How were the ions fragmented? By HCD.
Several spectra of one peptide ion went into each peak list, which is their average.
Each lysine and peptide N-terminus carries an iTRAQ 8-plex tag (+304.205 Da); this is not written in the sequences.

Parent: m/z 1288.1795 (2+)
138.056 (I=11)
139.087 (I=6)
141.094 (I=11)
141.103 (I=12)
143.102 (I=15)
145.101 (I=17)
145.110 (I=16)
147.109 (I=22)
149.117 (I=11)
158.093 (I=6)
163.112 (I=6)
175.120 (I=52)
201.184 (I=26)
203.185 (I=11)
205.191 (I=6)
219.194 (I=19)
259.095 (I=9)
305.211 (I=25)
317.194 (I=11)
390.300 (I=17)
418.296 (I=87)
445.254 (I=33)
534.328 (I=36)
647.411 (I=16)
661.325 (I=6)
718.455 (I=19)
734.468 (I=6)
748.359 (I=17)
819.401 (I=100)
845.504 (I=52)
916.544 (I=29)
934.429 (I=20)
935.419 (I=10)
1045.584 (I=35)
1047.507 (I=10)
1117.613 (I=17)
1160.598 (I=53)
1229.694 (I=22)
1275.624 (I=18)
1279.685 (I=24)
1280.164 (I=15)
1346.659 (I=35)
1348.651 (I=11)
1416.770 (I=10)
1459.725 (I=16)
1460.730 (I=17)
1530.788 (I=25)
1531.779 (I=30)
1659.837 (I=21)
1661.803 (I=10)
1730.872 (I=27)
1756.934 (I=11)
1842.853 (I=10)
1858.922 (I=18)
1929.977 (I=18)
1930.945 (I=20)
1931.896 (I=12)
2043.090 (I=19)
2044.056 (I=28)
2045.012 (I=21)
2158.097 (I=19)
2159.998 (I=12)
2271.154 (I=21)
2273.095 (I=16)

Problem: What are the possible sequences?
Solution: LDLAQAEAIADLIDASSEQAAR
Assignment confidence: 99%

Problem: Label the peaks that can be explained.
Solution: y(1) = 175.12, y(3) = 317.19, y(4) = 445.25, y(6) = 661.33, y(7) = 748.36, y(8) = 819.40, y(9) = 934.43, y(10) = 1047.51, y(11) = 1160.60, y(12) = 1275.62, y(13) = 1346.66, y(14) = 1459.73, y(15) = 1530.79, y(16) = 1659.84, y(17) = 1730.87, y(18) = 1858.92, y(19) = 1929.98, y(21) = 2158.10, b(1) = 418.30, b(5) = 845.50, b(6) = 916.54, b(7) = 1045.58, b(9) = 1229.69, y(1)-NH3 = 158.09, a(1) = 390.30, parent-NH3 2+ = 1279.69, cleaved tag = 305.21, y(9) isotope = 935.42, y(14) isotope = 1460.73, y(15) isotope = 1531.78